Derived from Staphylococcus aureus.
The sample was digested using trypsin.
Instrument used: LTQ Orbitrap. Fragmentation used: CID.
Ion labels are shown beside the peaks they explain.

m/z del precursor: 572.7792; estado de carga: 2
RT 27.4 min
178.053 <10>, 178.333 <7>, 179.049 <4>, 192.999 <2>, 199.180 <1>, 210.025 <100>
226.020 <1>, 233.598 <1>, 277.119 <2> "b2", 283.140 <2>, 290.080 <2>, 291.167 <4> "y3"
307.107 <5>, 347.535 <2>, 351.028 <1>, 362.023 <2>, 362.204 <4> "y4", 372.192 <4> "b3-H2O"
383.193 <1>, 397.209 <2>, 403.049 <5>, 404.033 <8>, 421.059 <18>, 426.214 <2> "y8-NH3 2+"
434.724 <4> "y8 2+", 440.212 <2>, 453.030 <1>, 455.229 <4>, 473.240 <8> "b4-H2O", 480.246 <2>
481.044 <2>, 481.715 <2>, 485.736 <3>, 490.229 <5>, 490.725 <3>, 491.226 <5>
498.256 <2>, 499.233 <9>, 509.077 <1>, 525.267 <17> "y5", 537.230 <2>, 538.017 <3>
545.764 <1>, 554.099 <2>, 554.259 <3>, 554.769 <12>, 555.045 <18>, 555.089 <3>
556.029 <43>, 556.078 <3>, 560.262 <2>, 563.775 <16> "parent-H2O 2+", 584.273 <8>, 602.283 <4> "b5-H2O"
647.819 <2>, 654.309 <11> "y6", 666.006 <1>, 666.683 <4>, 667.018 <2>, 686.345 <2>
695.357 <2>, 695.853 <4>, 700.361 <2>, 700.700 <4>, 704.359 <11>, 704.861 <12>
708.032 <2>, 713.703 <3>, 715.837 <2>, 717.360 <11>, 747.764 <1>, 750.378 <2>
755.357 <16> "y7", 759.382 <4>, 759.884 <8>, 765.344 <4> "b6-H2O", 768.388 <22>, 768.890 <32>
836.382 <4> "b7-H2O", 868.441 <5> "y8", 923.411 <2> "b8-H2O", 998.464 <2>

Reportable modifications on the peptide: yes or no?
Nope.

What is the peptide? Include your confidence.
- EFLTEYASGK | 99%

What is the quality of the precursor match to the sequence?
-0.8 ppm, based on a calculated m/z of 572.7797.

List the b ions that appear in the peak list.
b2.

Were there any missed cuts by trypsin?
No, none.